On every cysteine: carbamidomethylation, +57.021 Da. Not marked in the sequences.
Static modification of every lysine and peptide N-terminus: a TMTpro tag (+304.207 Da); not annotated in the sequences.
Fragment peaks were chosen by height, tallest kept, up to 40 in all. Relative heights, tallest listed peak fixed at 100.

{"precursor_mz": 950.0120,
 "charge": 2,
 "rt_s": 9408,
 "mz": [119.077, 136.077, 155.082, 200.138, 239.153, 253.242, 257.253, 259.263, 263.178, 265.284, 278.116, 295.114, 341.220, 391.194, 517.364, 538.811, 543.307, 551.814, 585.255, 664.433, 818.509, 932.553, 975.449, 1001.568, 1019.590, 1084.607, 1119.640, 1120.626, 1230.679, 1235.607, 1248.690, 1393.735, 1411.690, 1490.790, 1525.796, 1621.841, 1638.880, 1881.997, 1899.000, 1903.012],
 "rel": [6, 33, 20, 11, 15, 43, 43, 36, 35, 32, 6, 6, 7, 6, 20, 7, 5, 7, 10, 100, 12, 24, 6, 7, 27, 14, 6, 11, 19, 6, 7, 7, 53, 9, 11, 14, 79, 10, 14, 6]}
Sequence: VLFPGNSTQYNILE (very high, 99%)
Modified residues: only the fixed ones; Chemical formula: C81[13C]7H136N18[15N]2O26; Mass error: -0.8 ppm; Bond coverage: 9 of 13; Cleavage: one end was not made by the enzyme
Peak identities: b2 at 517.364 | b3 at 664.433 | b5 at 818.509 | b6 at 932.553 | b7 at 1019.590 | b8 at 1120.626 | b9 at 1248.690 | b11 at 1525.796 | b12 at 1638.880 | b7-H2O at 1001.568 | b9-H2O at 1230.679 | b10-H2O at 1393.735 | b12-NH3 at 1621.841 | PG internal at 155.082 | YN internal at 278.116 | NIL internal at 341.220 | YNI internal at 391.194 | Y immonium at 136.077

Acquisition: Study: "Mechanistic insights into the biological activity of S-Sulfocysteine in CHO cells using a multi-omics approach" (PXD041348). The sample comes from Cricetulus griseus. Sample details: run type: fraction series; strain: CHO-K1 GS; material: cells; extract: tryptic peptides, high pH reversed-phase fraction; fraction: fraction 3. Proteins were cut into peptides with trypsin. Measurements were performed with timsTOF Pro as the instrument.